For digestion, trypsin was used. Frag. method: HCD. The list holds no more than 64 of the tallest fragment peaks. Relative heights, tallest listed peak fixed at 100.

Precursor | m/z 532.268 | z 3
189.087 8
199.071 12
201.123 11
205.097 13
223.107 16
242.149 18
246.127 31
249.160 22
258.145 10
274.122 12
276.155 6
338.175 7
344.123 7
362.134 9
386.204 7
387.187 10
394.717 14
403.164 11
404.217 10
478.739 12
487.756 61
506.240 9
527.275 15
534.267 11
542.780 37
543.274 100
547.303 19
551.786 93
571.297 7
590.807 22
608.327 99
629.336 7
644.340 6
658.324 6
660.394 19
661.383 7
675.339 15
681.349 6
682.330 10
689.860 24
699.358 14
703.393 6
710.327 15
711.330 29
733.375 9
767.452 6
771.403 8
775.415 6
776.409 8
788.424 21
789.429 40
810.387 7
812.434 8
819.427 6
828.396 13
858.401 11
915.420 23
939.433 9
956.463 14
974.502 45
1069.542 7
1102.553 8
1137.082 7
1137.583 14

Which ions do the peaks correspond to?
  189.087 a(2)
  199.071 b(2)-H2O
  242.149 internal-LQ
  258.145 y(2)-H2O
  276.155 y(2)
  338.175 y(5)^2+
  362.134 b(3)-H2O
  386.204 y(3)-H2O
  387.187 y(3)-NH3
  394.717 y(6)^2+
  404.217 y(3)
  487.756 y(7)^2+
  542.780 y(8)-H2O^2+
  543.274 y(8)-NH3^2+
  551.786 y(8)^2+
  571.297 internal-WLRD
  608.327 y(9)^2+
  675.339 y(5)
  681.349 y(10)-NH3^2+
  689.860 y(10)^2+
  733.375 y(11)^2+
  771.403 y(6)-NH3
  788.424 y(6)
  974.502 y(7)
  1102.553 y(8)

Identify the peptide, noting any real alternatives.
ESYLQWLRDQEK [99%]

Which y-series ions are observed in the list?
y2, y3, y5, y6, y7, y8, y9, y10 and y11.

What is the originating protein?
OTU domain-containing protein 5 (OTUD5, Q96G74), residues 405 to 416.

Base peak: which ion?
You are looking at y(8)-NH3^2+ at m/z 543.274, which corresponds to the last 8 residues (QWLRDQEK), charge 2+ after loss of ammonia.